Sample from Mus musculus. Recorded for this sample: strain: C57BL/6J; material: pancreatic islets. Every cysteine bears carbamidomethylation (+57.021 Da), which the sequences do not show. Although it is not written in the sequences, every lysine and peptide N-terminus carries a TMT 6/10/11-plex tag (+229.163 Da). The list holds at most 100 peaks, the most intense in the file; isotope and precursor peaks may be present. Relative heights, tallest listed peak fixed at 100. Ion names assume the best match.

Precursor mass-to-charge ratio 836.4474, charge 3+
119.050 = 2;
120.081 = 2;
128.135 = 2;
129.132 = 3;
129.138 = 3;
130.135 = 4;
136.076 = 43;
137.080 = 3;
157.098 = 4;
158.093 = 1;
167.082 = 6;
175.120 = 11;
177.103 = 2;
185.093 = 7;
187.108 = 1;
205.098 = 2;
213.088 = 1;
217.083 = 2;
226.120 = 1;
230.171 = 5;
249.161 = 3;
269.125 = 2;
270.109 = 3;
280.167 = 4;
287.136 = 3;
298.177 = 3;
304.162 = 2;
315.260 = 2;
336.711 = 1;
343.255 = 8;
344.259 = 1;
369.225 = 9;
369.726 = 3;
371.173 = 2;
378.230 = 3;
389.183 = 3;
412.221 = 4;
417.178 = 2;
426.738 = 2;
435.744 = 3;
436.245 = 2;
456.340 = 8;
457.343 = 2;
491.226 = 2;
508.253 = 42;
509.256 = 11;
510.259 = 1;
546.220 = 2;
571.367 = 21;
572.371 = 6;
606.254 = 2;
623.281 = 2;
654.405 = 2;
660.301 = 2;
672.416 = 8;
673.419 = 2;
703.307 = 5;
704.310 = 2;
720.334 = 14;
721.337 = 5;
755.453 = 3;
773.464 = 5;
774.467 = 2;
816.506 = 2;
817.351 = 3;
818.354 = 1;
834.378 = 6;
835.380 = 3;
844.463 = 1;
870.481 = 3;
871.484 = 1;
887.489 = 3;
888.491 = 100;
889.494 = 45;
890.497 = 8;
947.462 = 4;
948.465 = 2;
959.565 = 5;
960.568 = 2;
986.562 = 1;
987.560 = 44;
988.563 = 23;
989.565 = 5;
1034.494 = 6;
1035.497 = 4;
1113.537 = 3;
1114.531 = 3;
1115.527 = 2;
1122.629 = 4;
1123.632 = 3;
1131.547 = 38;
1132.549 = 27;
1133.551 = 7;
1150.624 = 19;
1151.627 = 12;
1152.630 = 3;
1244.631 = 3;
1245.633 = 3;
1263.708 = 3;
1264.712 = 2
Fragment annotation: y1 175.120, y2 304.162, y3++ 226.120, y4 508.253, y5 623.281, y6 720.334, y7 834.378, y8 947.462, y9 1034.494, y10 1131.547, y11 1244.631, b1 343.255, b2 456.340, b3 571.367, b4 672.416, b5 773.464, b6 888.491, b7 987.560, b8 1150.624, b9 1263.708, y1-NH3 158.093, y2-NH3 287.136, y4-NH3 491.226, y5-NH3 606.254, y6-NH3 703.307, y7-NH3 817.351, y10-H2O 1113.537, b4-H2O 654.405, b5-H2O 755.453, b6-H2O 870.481, a1 315.260, a7 959.565, a8 1122.629, int(PS-CO) 157.098, int(PS-H2O) 167.082, int(GF-CO) 177.103, int(PS) 185.093, int(GF) 205.098, int(PD) 213.088, int(N[Deamidated]T) 217.083, int(PDG) 270.109, int(LPS-H2O) 280.167, int(LPS) 298.177, int(PSLN) 412.221, int(PDGF) 417.178, int(PDGFE) 546.220, imm. F 120.081, imm. Y 136.076, intact tag 230.171, reporter 128.135, reporter 129.132, reporter 129.138, reporter 130.135, imm. Y isotope 137.080, b1 isotope 344.259, b2 isotope 457.343, y4 isotope 509.256, y4 2nd isotope 510.259, b3 isotope 572.371, b4 isotope 673.419, y6-NH3 isotope 704.310, y6 isotope 721.337, b5 isotope 774.467, y7-NH3 isotope 818.354, y7 isotope 835.380, b6-H2O isotope 871.484, b6 isotope 889.494, b6 2nd isotope 890.497, y8 isotope 948.465, a7 isotope 960.568, b7 isotope 988.563, b7 2nd isotope 989.565, y9 isotope 1035.497, y10-H2O isotope 1114.531, y10-H2O 2nd isotope 1115.527, a8 isotope 1123.632, y10 isotope 1132.549, y10 2nd isotope 1133.551, b8 isotope 1151.627, b8 2nd isotope 1152.630, y11 isotope 1245.633, b9 isotope 1264.712
Call: LLN[Deamidated]TTDVYLLPSLNPDGFER (secure, 99%)
Monoisotopic mass: 2506.3158 Da; Error: +1.8 ppm; Bonds covered: 19 of 19; Protein match: Carboxypeptidase D (Cpd, O89001); Position in protein: 169-188; Precursor neutral mass: 2506.320 Da; Residues whose order the peaks leave open: none